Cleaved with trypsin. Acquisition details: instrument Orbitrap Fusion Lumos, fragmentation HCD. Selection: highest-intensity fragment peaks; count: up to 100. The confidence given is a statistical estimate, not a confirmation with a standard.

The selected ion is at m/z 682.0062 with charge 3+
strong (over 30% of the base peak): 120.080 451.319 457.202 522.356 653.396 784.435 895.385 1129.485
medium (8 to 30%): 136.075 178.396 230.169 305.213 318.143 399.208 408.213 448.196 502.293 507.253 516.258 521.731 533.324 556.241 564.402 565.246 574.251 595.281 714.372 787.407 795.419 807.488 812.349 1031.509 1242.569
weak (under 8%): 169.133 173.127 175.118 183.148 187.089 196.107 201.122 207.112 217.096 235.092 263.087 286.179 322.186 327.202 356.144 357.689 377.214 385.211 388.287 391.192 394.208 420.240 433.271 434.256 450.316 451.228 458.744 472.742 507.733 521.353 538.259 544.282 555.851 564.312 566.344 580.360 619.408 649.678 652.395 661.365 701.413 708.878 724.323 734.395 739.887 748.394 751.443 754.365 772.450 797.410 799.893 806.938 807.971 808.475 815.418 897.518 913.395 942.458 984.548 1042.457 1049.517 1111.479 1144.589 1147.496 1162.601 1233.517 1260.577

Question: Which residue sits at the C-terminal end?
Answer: The residue is lysine (K).

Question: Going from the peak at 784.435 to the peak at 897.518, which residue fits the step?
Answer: A difference of 113.083 is observed; it matches leucine or isoleucine (L/I), residue mass 113.084.

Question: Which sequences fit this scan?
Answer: [TMTpro]-QS[Phospho]PDTFSLMMAK[TMTpro]
Conf.: near certain, 99%
Alternative assignments: none found

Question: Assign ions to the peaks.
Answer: 451.319 [y1+], 522.356 [y2+], 653.396 [y3+], 327.202 [y3++], 784.435 [y4+], 897.518 [y5+], 984.548 [y6+], 433.271 [b1+], 812.349 [b4+], 913.395 [b5+], 1147.496 [b7+], 1260.577 [b8+], 502.293 [b2-H3PO4+], 714.372 [b4-H3PO4+], 815.418 [b5-H3PO4+], 895.385 [b5-H2O+], 1042.457 [b6-H2O+], 1049.517 [b7-H3PO4+], 1129.485 [b7-H2O+], 1162.601 [b8-H3PO4+], 1242.569 [b8-H2O+], 173.127 [int SL-CO], 201.122 [int SL], 235.092 [int MM-CO], 263.087 [int MM], 120.080 [imm. F], 305.213 [intact tag]